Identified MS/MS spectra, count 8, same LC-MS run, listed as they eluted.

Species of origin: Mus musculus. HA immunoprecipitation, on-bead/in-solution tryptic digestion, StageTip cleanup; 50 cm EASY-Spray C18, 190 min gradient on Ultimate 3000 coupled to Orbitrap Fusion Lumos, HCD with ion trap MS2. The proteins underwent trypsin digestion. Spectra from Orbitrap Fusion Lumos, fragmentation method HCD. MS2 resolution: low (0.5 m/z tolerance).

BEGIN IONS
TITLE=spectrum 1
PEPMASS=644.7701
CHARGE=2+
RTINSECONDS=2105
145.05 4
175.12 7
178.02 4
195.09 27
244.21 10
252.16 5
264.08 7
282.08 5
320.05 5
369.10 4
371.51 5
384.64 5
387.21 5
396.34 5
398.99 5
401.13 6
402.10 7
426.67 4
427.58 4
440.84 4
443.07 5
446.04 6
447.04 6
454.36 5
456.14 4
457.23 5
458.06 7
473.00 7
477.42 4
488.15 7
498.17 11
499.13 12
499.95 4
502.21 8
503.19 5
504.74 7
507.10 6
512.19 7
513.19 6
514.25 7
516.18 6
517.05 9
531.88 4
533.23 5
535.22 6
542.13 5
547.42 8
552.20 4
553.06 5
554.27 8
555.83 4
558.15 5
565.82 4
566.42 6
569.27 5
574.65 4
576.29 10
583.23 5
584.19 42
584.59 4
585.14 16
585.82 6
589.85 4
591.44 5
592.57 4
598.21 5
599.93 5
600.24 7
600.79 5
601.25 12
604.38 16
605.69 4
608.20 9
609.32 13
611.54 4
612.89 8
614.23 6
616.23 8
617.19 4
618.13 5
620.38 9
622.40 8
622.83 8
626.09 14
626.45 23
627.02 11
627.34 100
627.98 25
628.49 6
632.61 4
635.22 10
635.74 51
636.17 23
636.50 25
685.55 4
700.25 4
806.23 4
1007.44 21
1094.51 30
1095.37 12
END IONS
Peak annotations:
175.12	y1 +R
604.38	y5
1007.44	y9
1094.51	y10 +S
616.23	y11++ +H
195.09	b2 +GH
282.08	b3 +S
369.10	b4 +S
700.25	y6-H2O
264.08	b3-H2O
456.14	a5
635.74	p-H2O++
1095.37	y10 isotope
Hits:
1. GHSSDSNPATC(+57.02)R	very high
Share of listed intensity explained: 21% | Cleavages seen: 6 of 11 | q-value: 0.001 | Protein's organism: Mus musculus

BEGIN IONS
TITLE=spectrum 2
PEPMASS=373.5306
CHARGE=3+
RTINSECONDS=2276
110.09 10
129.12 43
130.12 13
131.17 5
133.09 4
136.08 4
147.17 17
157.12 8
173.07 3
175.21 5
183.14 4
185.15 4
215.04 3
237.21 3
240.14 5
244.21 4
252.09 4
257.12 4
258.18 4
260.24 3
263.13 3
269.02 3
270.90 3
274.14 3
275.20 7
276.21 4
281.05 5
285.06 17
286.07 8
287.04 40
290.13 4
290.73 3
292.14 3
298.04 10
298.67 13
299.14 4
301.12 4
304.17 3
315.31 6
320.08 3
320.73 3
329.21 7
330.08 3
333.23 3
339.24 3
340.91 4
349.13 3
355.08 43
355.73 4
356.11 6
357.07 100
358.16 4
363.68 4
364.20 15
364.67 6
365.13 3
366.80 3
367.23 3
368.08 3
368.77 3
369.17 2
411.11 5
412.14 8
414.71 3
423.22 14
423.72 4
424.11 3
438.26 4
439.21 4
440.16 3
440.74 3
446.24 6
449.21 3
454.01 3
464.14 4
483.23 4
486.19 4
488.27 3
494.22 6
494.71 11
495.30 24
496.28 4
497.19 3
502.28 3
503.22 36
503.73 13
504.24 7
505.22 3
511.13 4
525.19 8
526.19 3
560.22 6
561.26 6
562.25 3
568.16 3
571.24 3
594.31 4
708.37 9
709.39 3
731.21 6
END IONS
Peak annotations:
147.17	y1 +K
275.20	y2 +K
438.26	y3 +Y
495.30	y4 +G
594.31	y5 +V
298.04	y5++
708.37	y6 +N
355.08	y6++
503.22	y8++ +C(+57.02)H
274.14	b2 +LC(+57.02)
411.11	b3 +H
525.19	b4 +N
129.12	y1-H2O
110.09	immonium H
136.08	immonium Y
496.28	y4 isotope
526.19	b4 isotope
709.39	y6 isotope
Hits:
1. LC(+57.02)HNVGYKK	very high
Share of listed intensity explained: 31% | Cleavages seen: 8 of 8 | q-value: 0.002 | Protein's organism: Mus musculus

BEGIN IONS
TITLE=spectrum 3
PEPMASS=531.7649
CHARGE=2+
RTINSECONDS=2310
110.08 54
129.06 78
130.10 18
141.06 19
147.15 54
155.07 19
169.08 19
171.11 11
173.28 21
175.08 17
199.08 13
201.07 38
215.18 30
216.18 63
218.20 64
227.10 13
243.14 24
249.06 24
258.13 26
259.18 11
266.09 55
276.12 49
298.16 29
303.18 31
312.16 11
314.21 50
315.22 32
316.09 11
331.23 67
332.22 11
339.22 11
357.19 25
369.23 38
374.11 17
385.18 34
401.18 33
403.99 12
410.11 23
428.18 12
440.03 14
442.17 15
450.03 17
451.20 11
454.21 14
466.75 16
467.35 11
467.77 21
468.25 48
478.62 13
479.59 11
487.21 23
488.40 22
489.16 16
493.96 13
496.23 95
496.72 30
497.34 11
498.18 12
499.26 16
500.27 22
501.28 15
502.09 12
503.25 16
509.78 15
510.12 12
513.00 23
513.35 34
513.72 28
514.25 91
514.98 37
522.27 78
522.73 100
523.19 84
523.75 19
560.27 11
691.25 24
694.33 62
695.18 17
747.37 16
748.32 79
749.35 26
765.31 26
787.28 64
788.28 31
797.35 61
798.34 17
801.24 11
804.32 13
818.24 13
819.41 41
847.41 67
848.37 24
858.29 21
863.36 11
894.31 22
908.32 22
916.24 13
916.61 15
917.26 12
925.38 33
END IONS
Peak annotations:
147.15	y1 +K
276.12	y2 +E
500.27	y4 +HS
694.33	y6 +PP
765.31	y7 +A
894.31	y8 +E
496.23	y9++ +P
169.08	b2 +AP
298.16	b3 +E
369.23	b4 +A
787.28	b8
129.06	y1-H2O
258.13	y2-H2O
141.06	a2
522.73	p-H2O++
110.08	immonium H
695.18	y6 isotope
788.28	b8 isotope
Hits:
1. APEAPPHSEK	very high
Share of listed intensity explained: 27% | Cleavages seen: 7 of 9 | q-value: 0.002 | Protein's organism: Mus musculus

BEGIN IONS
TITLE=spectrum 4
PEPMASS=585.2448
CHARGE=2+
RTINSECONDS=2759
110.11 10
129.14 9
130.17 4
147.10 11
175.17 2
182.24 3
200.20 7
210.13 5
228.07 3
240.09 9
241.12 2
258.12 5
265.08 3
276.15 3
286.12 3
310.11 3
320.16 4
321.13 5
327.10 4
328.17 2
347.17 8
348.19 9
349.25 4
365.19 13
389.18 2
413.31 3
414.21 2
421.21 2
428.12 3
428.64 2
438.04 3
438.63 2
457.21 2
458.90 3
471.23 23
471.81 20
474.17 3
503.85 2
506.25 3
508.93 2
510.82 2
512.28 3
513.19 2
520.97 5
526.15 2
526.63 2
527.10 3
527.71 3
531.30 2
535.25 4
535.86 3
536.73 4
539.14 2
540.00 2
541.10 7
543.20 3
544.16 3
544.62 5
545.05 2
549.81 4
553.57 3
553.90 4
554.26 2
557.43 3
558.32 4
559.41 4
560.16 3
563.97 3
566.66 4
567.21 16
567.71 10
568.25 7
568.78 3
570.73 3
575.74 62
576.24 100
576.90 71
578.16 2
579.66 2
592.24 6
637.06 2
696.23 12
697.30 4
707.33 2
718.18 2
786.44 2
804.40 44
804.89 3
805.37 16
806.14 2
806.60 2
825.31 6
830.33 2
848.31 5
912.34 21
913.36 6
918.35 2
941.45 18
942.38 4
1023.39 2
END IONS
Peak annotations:
147.10	y1 +K
276.15	y2 +E
389.18	y3 +L
696.23	y5 +C(+57.02)M(+15.99)
825.31	y6 +E
912.34	y7 +S
474.17	b4
129.14	y1-H2O
240.09	b2-H2O
327.10	b3-H2O
576.24	p-H2O++
697.30	y5 isotope
913.36	y7 isotope
Hits:
1. EQSEC(+57.02)M(+15.99)LEK	very high
Share of listed intensity explained: 26% | Cleavages seen: 6 of 8 | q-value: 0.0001 | Protein's organism: Mus musculus

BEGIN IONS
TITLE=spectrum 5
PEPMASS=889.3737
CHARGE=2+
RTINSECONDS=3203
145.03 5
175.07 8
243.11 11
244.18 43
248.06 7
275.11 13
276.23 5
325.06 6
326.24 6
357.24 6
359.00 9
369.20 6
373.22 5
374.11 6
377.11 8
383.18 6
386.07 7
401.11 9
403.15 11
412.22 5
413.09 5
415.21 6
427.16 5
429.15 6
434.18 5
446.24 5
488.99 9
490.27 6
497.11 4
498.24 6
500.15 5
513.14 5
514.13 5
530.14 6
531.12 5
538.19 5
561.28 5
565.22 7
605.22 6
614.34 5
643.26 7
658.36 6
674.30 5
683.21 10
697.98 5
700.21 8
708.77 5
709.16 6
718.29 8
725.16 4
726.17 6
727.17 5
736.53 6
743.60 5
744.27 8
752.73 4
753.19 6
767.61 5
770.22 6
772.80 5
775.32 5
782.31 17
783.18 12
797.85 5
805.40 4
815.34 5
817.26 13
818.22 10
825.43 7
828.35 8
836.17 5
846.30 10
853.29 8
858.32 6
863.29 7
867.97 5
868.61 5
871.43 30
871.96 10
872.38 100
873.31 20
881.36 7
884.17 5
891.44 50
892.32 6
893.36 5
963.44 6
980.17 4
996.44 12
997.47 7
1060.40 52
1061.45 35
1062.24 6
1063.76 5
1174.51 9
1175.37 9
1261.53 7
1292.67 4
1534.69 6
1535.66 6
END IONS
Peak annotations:
244.18	y2 +PK
359.00	y3 +D
658.36	y6 +GNQ
805.40	y7 +M(+15.99)
963.44	y9 +AS
1060.40	y10 +P
1174.51	y11 +N
1261.53	y12 +S
1535.66	y14 +NC(+57.02)
243.11	b2 +LE
357.24	b3 +N
718.29	b6 +C(+57.02)SN
815.34	b7 +P
1534.69	b14
500.15	b4-NH3
700.21	b6-H2O
858.32	a8
1061.45	y10 isotope
Hits:
1. LENC(+57.02)SNPASM(+15.99)GNQDPK	high
Share of listed intensity explained: 25% | Cleavages seen: 10 of 15 | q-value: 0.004 | Protein's organism: Mus musculus

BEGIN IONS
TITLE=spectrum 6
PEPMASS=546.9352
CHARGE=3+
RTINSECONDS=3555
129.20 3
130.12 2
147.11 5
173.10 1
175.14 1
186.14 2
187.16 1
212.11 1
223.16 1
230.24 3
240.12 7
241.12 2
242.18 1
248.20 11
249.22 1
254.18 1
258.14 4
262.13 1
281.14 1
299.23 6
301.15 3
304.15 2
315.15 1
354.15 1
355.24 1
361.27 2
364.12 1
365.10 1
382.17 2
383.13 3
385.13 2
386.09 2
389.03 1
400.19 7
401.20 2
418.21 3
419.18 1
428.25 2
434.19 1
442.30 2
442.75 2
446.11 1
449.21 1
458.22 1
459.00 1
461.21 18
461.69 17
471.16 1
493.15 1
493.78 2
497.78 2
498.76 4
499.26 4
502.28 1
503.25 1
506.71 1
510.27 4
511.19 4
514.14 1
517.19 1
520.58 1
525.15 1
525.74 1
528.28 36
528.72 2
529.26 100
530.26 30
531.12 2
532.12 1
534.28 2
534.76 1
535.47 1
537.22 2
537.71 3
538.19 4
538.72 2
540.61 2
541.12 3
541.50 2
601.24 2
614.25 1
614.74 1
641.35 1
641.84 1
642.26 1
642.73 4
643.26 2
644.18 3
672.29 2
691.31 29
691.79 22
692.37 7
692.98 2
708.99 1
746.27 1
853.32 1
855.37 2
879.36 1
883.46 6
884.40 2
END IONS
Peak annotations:
883.46	y7
498.76	y8++ +L
534.28	y9++ +A
642.73	y11++ +GC(+57.02)
691.31	y12++ +P
461.21	y12+++
258.14	b2 +EQ
643.26	b6
240.12	b2-H2O
884.40	y7 isotope
Hits:
1. EQPGC(+57.02)ALPQKPEER	very high
Share of listed intensity explained: 17% | Cleavages seen: 5 of 13 | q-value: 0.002 | Protein's organism: Mus musculus

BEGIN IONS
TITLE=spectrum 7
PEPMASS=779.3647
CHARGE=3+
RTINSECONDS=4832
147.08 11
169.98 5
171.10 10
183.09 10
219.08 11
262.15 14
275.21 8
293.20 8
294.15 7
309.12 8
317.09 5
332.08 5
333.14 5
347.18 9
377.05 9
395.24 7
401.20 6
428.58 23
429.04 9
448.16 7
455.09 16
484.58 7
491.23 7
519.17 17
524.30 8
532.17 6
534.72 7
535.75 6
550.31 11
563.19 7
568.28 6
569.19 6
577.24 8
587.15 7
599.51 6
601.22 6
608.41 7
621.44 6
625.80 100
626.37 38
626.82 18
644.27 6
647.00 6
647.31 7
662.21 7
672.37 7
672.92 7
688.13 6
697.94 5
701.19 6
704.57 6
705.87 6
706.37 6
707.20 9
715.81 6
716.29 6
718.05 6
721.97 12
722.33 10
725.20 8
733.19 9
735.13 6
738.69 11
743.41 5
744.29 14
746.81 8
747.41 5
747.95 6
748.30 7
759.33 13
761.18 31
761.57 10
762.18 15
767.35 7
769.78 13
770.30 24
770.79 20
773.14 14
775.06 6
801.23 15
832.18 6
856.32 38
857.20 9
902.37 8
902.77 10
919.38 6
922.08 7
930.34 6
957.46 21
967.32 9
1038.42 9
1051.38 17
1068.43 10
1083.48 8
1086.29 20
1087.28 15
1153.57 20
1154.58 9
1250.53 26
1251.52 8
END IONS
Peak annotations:
147.08	y1 +K
275.21	y2 +Q
332.08	y3 +G
662.21	y6 +SQD
759.33	y7 +P
856.32	y8 +P
957.46	y9 +T
1153.57	y11 +PV
577.24	y11++
1250.53	y12 +P
625.80	y12++
262.15	b2 +NM(+15.99)
519.17	b5 +AGE
744.29	b8 +PGA
801.23	b9 +G
644.27	y6-H2O
967.32	b11-H2O
1068.43	b12-H2O
534.72	b12-H2O++
716.29	a8
1038.42	y22++ or y10-H2O
1086.29	b12 or b23-H2O++
857.20	y8 isotope
1154.58	y11 isotope
1251.52	y12 isotope
Hits:
1. NM(+15.99)AGEPGAGPSTPPVTPPSQDGQK	very high
Share of listed intensity explained: 37% | Cleavages seen: 13 of 23 | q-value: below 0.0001 | Protein's organism: Mus musculus

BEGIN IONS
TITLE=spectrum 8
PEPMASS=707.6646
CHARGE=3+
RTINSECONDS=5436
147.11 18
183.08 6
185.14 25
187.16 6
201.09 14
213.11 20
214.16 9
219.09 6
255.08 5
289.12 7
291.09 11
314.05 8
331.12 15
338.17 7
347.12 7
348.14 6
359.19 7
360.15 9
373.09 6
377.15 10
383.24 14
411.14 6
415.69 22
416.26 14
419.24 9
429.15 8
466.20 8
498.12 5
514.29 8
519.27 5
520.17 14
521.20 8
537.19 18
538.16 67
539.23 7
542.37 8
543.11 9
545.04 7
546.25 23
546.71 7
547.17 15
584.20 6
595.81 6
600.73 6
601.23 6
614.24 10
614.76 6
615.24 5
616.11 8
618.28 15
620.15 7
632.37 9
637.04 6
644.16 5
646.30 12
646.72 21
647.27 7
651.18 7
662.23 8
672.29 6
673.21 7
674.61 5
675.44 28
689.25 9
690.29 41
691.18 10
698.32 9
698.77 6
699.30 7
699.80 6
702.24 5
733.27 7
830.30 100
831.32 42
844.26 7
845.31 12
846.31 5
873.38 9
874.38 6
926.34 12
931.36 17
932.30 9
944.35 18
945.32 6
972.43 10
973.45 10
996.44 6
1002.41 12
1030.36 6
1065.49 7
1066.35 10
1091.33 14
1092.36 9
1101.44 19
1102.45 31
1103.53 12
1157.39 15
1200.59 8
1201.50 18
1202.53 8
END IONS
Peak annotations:
359.19	y3 +PSR
547.17	y5 +ST
618.28	y6 +A
733.27	y7 +D
830.30	y8 +P
415.69	y8++
931.36	y9 +T
466.20	y9++
1030.36	y10 +V
201.09	b2 +AE
314.05	b3 +I
845.31	b7
944.35	b8 +V
1091.33	b9 +M(+15.99)
546.25	b9++
595.81	b10++ +V
646.72	b11++ +T
601.23	y6-NH3
183.08	b2-H2O
926.34	b8-H2O
537.19	b9-H2O++
846.31	b7 isotope
932.30	y9 isotope
945.32	b8 isotope
1092.36	b9 isotope
Hits:
1. AEIHC(+57.02)FSVM(+15.99)VTPDASTPSR	very high
Share of listed intensity explained: 32% | Cleavages seen: 11 of 18 | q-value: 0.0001 | Protein's organism: Mus musculus